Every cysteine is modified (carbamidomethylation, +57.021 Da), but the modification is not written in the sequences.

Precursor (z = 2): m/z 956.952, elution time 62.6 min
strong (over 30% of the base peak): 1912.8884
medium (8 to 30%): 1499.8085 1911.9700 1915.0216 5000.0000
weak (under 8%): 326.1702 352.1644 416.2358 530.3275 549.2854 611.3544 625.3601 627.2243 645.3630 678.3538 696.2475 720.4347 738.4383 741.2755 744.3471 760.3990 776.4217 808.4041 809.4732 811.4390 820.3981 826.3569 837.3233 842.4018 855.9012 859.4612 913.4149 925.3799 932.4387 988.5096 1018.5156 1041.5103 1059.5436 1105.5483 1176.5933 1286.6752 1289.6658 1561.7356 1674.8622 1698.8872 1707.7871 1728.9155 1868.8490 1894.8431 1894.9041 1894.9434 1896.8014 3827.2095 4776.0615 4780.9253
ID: GFFCDNLAEVDDNLRK
How sure: 90%
PTMs: only the fixed ones
Theoretical neutral mass: 1911.8785 Da
Matched intensity: 49%
Observed mass: 1911.889 Da
Order taken from the database: G1-F3, C4-D5, D12-K16
Marked peaks:
| m/z | ion |
|---|---|
| 352.1644 | b3 |
| 627.2243 | b5 |
| 645.3630 | y5 |
| 741.2755 | b6 |
| 760.3990 | y6 |
| 837.3233 | b7-NH3 |
| 859.4612 | y7 |
| 925.3799 | b8 |
| 988.5096 | y8 |
| 1059.5436 | y9 |
| 1286.6752 | y11 |
| 1561.7356 | y13 |
| 1912.8884 | precursor |
Likely co-fragmented peptide: SVIDPILASNENVSSQIK, charge 2, m/z 957.52; its peaks: b6 625.3601, b7 738.4383, b8 809.4732, y9 1018.5156, y10 1105.5483, y11 1176.5933, y12 1289.6658, y14 1499.8085

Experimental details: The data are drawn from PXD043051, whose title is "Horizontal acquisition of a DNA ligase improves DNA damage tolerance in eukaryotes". The biological material was derived from Adineta vaga. Experimental condition: material: whole animal soluble protein extract. Protein cleavage by trypsin. The spectra were recorded on timsTOF Pro.